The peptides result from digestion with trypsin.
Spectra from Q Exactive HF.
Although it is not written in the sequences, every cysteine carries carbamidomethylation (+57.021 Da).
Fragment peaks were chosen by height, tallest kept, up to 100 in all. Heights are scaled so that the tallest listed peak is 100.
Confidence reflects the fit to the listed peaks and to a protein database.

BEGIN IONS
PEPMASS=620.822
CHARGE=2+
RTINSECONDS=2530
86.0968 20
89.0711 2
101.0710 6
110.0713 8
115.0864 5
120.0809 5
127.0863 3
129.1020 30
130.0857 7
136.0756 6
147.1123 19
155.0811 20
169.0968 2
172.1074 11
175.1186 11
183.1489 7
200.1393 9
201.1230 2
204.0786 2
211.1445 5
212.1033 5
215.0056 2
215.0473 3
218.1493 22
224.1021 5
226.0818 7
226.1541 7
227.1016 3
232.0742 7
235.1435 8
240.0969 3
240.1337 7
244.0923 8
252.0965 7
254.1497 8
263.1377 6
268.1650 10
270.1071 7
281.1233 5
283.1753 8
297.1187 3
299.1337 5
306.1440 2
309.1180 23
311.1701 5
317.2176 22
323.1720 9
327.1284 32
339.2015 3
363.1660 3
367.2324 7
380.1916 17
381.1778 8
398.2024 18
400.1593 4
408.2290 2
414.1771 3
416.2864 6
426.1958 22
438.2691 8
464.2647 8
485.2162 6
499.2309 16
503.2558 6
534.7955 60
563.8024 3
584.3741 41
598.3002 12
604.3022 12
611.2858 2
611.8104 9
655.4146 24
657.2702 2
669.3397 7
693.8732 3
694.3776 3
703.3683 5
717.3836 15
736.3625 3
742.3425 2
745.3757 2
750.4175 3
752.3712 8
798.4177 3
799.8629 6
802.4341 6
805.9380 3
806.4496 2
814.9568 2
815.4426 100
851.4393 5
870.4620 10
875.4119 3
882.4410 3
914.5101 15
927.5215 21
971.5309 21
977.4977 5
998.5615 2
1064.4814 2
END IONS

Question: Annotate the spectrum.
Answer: internal-GP-CO (127.0863) | y1-H2O (129.1020) | y1-NH3 (130.0857) | y1 (147.1123) | internal-GP (155.0811) | internal-AP (169.0968) | y2-H2O (200.1393) | y2-NH3 (201.1230) | internal-CA-CO (204.0786) | internal-GPG (212.1033) | y2 (218.1493) | internal-CA (232.0742) | internal-APA (240.1337) | b3-H2O (252.0965) | internal-PGV (254.1497) | internal-PAV (268.1650) | b3 (270.1071) | a4 (299.1337) | b4-H2O (309.1180) | internal-GPGV (311.1701) | y3 (317.2176) | b4 (327.1284) | internal-APAV (339.2015) | internal-PAVV (367.2324) | a5 (398.2024) | y8²⁺ (408.2290) | internal-PGVC (414.1771) | y4 (416.2864) | b5 (426.1958) | internal-PAVVA (438.2691) | internal-PGVCA (485.2162) | y11²⁺ (534.7955) | y6 (584.3741) | precursor-H2O²⁺ (611.8104) | y7 (655.4146) | b7 (657.2702) | y8-NH3 (798.4177) | y8 (815.4426) | y9 (914.5101) | y10 (971.5309)

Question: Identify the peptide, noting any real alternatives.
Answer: DGPGVCAPAVVAK (99%)

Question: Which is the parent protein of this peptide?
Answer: HMG box domain-containing protein (A0A7M7QCE3), residues 415 to 427; it is shared, with other genes numbering 1.

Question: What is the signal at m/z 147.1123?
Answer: m/z 147.1123 is identified as y1, representing the last residue (K), charge 1+.

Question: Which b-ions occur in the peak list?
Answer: b3, b4, b5 and b7.